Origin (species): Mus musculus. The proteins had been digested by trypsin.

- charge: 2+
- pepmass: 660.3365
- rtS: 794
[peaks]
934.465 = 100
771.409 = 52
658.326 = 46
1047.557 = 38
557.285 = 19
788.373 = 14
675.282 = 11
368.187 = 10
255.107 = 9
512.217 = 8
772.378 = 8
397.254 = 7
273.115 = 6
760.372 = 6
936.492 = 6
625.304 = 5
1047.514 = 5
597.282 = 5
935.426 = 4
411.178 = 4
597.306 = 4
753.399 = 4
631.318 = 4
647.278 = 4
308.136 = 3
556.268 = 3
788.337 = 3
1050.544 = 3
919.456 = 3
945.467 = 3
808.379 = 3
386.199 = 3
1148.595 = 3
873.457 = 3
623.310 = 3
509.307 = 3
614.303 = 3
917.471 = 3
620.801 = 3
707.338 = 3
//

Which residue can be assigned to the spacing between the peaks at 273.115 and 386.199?
The residue mass of leucine or isoleucine (L/I) is 113.084, which matches the gap of 113.084.

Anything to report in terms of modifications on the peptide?
Yes. What should be reported: carbamidomethylation on the N-terminus and carbamidomethylation on C7.

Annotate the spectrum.
397.25 = y3 +HLK | 557.29 = y4 +C[+57.0215] | 658.33 = y5 +T | 771.41 = y6 +I | 934.47 = y7 +Y | 1047.56 = y8 +L | 1148.60 = y9 +T | 273.12 = b2 +[+57.0215]-NT | 386.20 = b3 +L | 753.40 = y6-H2O | 255.11 = b2-H2O | 368.19 = b3-H2O | 411.18 = int. C[+57.0215]HL

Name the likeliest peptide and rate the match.
[+57.0215]-NTLYITC[+57.0215]HLK
How sure: highly likely

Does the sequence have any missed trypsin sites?
None were missed.